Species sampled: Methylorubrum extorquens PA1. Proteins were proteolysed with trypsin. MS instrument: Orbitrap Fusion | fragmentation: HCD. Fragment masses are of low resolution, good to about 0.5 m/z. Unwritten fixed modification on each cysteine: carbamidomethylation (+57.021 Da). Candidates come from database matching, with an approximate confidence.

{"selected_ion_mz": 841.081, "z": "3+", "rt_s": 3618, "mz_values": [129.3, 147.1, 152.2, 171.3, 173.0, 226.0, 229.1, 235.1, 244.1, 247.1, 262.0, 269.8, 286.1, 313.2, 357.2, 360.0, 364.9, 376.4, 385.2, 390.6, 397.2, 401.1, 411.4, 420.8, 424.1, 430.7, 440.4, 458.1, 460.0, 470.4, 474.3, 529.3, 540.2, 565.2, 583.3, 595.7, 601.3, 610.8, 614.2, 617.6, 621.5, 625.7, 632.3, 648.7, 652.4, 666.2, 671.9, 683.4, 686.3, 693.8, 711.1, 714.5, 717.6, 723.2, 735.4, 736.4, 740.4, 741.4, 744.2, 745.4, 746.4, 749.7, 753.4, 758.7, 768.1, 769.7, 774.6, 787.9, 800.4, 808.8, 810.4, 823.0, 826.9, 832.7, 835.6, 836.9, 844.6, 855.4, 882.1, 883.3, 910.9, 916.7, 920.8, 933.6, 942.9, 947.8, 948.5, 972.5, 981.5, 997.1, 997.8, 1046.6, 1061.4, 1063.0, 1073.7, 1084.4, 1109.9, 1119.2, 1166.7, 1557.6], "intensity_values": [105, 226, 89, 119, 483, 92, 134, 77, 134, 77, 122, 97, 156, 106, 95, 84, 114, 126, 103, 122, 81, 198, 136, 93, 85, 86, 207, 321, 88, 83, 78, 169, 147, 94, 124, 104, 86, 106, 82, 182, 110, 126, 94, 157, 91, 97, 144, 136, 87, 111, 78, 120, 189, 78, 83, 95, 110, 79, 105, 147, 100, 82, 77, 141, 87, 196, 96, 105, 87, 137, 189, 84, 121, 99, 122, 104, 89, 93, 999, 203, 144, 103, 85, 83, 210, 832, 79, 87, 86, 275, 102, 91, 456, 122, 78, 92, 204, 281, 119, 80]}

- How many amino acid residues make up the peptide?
  It contains 22 residues.

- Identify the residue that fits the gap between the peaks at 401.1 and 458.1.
  The spacing of 57.0 matches glycine (G), whose residue mass is 57.0.

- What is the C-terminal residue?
  Lysine (K)

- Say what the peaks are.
  y1+ +K at 147.1, y2++ +R at 152.2, y3+ +H at 440.4, y13++ at 769.7, y15++ +PQ at 882.1, y16++ +M at 947.8, y17++ +V at 997.1, b1+ +[+43.0058]-E at 173.0, b3+ +ID at 401.1, b4+ +G at 458.1, b5+ +A at 529.3, b14+ at 1557.6, a10+ at 1084.4, y11++ or y16+++ at 632.3, y9+ or y19++ at 1061.4

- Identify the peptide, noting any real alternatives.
  [+43.0058]-EIDGAVMPQQFSNPANPEIHRK
Match confidence: 0.90

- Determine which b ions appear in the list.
  b1, b3, b4, b5 and b14.

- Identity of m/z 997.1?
  Ion: y17++. m/z: 997.1. Corresponds to the last 17 residues (VMPQQFSNPANPEIHRK), charge 2+.

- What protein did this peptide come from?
  cysteine synthase (BK022_11395, A0A1S1P688), residues 152 to 173; number of other genes with the same peptide: 1.

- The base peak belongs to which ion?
  The signal at m/z 882.1 is annotated y15++: the last 15 residues (PQQFSNPANPEIHRK), charge 2+.